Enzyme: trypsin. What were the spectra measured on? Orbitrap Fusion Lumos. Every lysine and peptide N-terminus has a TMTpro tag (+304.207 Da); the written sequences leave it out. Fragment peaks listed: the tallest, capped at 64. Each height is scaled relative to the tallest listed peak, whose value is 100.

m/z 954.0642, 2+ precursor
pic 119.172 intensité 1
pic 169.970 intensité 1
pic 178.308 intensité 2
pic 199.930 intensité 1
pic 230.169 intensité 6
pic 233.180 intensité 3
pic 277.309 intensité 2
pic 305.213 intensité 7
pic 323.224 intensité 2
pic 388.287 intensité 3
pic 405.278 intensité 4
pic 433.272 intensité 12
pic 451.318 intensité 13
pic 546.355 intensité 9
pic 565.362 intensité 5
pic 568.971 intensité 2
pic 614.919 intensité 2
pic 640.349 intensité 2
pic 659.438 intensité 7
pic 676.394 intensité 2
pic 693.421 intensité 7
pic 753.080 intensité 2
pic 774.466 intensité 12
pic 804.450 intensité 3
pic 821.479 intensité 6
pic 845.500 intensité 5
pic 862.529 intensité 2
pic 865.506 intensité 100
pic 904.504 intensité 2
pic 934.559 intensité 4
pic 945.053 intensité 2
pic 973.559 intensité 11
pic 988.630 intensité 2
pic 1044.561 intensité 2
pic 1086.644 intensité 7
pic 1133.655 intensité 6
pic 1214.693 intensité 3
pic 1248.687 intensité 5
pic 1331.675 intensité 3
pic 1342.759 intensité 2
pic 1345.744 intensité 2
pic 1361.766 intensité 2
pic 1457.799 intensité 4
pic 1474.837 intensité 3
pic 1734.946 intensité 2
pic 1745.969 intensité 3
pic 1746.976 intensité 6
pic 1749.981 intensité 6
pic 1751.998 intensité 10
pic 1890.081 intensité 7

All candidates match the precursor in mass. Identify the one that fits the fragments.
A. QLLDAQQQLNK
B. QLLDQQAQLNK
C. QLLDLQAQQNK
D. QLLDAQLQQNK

Option: D; peptide: QLLDAQLQQNK.

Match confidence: 0.99
Identified fragments: 305.213 [cleaved tag]; 405.278 [a1]; 433.272 [b1]; 451.318 [y1]; 546.355 [b2]; 565.362 [y2]; 659.438 [b3]; 676.394 [y3-17]; 693.421 [y3]; 774.466 [b4]; 804.450 [y4-17]; 821.479 [y4]; 845.500 [b5]; 934.559 [y5]; 945.053 [prec-18^2]; 973.559 [b6]; 1086.644 [b7]; 1133.655 [y7]; 1214.693 [b8]; 1248.687 [y8]; 1342.759 [b9]; 1361.766 [y9]; 1474.837 [y10]